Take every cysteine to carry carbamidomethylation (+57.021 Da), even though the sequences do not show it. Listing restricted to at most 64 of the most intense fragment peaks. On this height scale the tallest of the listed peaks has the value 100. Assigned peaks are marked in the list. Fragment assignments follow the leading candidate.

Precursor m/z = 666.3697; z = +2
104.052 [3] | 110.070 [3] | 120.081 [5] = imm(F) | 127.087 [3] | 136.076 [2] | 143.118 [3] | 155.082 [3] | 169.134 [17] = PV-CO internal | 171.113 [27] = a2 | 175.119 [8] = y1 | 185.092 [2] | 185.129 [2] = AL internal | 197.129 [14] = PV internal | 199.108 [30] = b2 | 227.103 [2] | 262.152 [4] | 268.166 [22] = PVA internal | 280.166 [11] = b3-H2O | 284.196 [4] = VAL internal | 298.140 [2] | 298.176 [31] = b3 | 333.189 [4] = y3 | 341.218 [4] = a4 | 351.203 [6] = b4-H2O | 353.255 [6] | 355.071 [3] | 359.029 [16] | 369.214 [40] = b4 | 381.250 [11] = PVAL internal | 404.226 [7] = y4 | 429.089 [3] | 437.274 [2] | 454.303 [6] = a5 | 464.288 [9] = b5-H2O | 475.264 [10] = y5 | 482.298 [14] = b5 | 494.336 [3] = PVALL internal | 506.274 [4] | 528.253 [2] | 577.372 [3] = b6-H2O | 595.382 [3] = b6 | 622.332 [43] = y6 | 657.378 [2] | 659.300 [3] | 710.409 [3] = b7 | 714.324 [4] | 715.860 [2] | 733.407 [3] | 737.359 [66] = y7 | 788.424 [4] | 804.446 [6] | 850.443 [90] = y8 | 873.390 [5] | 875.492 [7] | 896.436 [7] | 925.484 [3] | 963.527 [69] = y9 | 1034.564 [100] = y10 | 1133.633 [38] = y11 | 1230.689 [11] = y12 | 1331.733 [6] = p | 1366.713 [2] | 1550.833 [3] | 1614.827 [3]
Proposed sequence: TPVALLDFAASAR
Match confidence: firm, 99%
Lower-ranked matches: -
Chemical formula: C60H98N16O18
Theoretical neutral mass: 1330.7245 Da
Precursor error: +0.3 ppm
Share of listed intensity explained: 86%
Backbone bonds with an ion: 11 of 12
Measured neutral mass: 1330.725 Da
Residues whose order the peaks leave open: S11-A12

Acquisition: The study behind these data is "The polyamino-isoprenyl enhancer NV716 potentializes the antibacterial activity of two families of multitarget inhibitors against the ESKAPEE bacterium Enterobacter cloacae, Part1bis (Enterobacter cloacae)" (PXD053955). Taxonomy: Enterobacter cloacae. Sample conditions: strain: ATCC 23355; material: cell lysate; extract: streptavidin enrichment of click-labelled proteins. Proteolysis was carried out with trypsin. Acquired on Q Exactive Plus. The peak lists were processed by MaxQuant, which moves fragments of known charge to their 1+ m/z.